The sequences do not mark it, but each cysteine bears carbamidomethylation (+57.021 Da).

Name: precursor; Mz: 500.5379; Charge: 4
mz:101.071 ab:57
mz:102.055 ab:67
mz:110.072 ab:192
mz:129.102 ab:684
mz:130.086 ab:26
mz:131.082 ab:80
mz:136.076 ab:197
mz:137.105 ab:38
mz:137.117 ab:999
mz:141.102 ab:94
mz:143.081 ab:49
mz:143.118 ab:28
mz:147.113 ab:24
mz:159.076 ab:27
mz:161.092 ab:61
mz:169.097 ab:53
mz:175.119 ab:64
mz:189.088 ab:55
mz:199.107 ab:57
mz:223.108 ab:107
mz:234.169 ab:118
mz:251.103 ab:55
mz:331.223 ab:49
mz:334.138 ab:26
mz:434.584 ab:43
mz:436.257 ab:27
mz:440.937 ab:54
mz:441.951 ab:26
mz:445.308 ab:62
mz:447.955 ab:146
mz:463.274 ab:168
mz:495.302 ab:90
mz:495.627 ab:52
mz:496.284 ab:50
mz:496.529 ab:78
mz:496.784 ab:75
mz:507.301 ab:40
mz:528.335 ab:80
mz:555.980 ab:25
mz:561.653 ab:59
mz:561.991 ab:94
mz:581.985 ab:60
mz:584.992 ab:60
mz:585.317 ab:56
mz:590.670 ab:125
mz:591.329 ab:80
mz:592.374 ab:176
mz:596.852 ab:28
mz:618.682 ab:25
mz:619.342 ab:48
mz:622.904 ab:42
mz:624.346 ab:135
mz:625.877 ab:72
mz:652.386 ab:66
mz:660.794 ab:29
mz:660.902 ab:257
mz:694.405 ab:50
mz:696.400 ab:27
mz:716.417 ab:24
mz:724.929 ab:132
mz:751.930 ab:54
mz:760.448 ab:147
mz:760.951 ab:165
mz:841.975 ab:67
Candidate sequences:
* KTSYAQHQQVRQIRKK 99%
Modified residues: none
Formula: C86H147N31O24
Monoisotopic mass: 1998.1235 Da
Cleavages seen: 9 of 15
Protein: Small ribosomal subunit protein eS1 (RPS3A, P61247)
Protein positions: 152-167
Organism: Homo sapiens
Neutral mass: 1998.122 Da
Matched peaks:
mz:101.071 ab:57 Q immonium
mz:102.055 ab:67 ?
mz:110.072 ab:192 H immonium
mz:129.102 ab:684 y1-H2O
mz:130.086 ab:26 y1-NH3
mz:131.082 ab:80 ?
mz:136.076 ab:197 Y immonium
mz:137.105 ab:38 ?
mz:137.117 ab:999 ?
mz:141.102 ab:94 ?
mz:143.081 ab:49 ?
mz:143.118 ab:28 ?
mz:147.113 ab:24 y1
mz:159.076 ab:27 ?
mz:161.092 ab:61 ?
mz:169.097 ab:53 ?
mz:175.119 ab:64 ?
mz:189.088 ab:55 ?
mz:199.107 ab:57 ?
mz:223.108 ab:107 ?
mz:234.169 ab:118 ?
mz:251.103 ab:55 ?
mz:331.223 ab:49 ?
mz:334.138 ab:26 ?
mz:434.584 ab:43 ?
mz:436.257 ab:27 ?
mz:440.937 ab:54 y10^3
mz:441.951 ab:26 ?
mz:445.308 ab:62 ?
mz:447.955 ab:146 ?
mz:463.274 ab:168 ?
mz:495.302 ab:90 ?
mz:495.627 ab:52 ?
mz:496.284 ab:50 precursor-NH3^4
mz:496.529 ab:78 ?
mz:496.784 ab:75 ?
mz:507.301 ab:40 y12^3
mz:528.335 ab:80 y8^2
mz:555.980 ab:25 ?
mz:561.653 ab:59 y13^3
mz:561.991 ab:94 y13^3 isotope
mz:581.985 ab:60 ?
mz:584.992 ab:60 ?
mz:585.317 ab:56 ?
mz:590.670 ab:125 y14^3
mz:591.329 ab:80 ?
mz:592.374 ab:176 y9^2
mz:596.852 ab:28 ?
mz:618.682 ab:25 ?
mz:619.342 ab:48 ?
mz:622.904 ab:42 ?
mz:624.346 ab:135 y15^3
mz:625.877 ab:72 ?
mz:652.386 ab:66 y10-NH3^2
mz:660.794 ab:29 ?
mz:660.902 ab:257 y10^2
mz:694.405 ab:50 ?
mz:696.400 ab:27 ?
mz:716.417 ab:24 y11-NH3^2
mz:724.929 ab:132 y11^2
mz:751.930 ab:54 y12-NH3^2
mz:760.448 ab:147 y12^2
mz:760.951 ab:165 y12^2 isotope
mz:841.975 ab:67 y13^2

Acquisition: Source organism: Homo sapiens. Sample conditions: material: cell lysate; method: SILAC, Q Exactive; silac pair: MCF-10A vs MCF-7. The digestion used trypsin. The data were collected using HCD fragmentation.